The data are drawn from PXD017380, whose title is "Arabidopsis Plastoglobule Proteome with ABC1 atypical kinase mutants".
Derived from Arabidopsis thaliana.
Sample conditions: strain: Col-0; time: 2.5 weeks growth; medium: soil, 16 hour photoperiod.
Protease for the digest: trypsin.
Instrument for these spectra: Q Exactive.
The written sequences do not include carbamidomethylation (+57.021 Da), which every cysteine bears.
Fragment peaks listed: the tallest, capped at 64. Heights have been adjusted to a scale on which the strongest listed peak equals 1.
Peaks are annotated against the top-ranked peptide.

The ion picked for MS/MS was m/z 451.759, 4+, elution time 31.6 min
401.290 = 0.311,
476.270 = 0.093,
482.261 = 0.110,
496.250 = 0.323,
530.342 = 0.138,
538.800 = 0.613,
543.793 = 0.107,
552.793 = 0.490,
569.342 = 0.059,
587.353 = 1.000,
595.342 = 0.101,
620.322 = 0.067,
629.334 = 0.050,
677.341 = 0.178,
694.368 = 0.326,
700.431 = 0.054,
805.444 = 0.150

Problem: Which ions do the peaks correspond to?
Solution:
401.29  y3 +ILR
530.34  y4 +E
587.35  y5 +G
700.43  y6 +I
476.27  b4
620.32  b6 +GS
677.34  b7 +G
805.44  b8 +K
496.25  b10++ +GE
552.79  b11++ +L
569.34  y5-H2O
543.79  b11-H2O++
629.33  b13-NH3++

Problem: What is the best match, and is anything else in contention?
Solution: GRYVGSGKGELIGEILR
Confidence: 0.99
Runners-up: n/a